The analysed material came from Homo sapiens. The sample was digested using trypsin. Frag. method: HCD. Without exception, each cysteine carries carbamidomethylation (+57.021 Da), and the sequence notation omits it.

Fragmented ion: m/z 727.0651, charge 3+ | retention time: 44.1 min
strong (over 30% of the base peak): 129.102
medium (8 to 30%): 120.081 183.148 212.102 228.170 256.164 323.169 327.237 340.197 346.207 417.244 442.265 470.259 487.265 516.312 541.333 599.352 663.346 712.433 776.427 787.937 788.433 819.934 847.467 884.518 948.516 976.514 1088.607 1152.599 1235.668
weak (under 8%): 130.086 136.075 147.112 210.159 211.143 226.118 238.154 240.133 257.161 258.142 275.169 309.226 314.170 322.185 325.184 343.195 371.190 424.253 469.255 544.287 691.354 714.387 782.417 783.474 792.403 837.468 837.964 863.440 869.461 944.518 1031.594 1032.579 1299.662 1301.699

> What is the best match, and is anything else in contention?
1. VKVDVPNKFGFTALM(ox)VAAQK - 99%

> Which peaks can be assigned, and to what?
immonium F 120.08; y1-H2O+ 129.10; y1-NH3+ 130.09; y1+ 147.11; b2-H2O+ 210.16; b2-NH3+ 211.14; b2+ 228.17; y2-H2O+ 257.16; y2-NH3+ 258.14; y2+ 275.17; b3-H2O+ 309.23; internal VDV 314.17; b3+ 327.24; internal PNK 340.20; internal KVD 343.20; y3+ 346.21; y4+ 417.24; b4-H2O+ 424.25; b4+ 442.27; internal PNKF 487.27; y5+ 516.31; b5+ 541.33; internal PNKFG 544.29; y6-CH4SO+ 599.35; y6+ 663.35; internal PNKFGF 691.35; y7-CH4SO+ 712.43; y13++ 714.39; y7+ 776.43; y8-CH4SO+ 783.47; y15-CH4SO++ 787.94; y15-CH4SO++ iso1 788.43; y15++ 819.93; y16-CH4SO++ 837.47; y16-CH4SO++ iso1 837.96; y8+ 847.47; y16++ 869.46; y9-CH4SO+ 884.52; y18-CH4SO++ 944.52; y9+ 948.52; y18++ 976.51; y11-CH4SO+ 1088.61; y11+ 1152.60; y12-CH4SO+ 1235.67; y12+ 1299.66

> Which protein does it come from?
Fibronectin type 3 and ankyrin repeat domains protein 1 (FANK1, Q8TC84), residues 135 to 154.

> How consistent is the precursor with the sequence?
theoretical_mz=727.0696; error=-6.2 ppm.

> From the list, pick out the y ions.
y1, y2, y3, y4, y5, y6, y7, y8, y9, y11, y12, y13, y15, y16 and y18.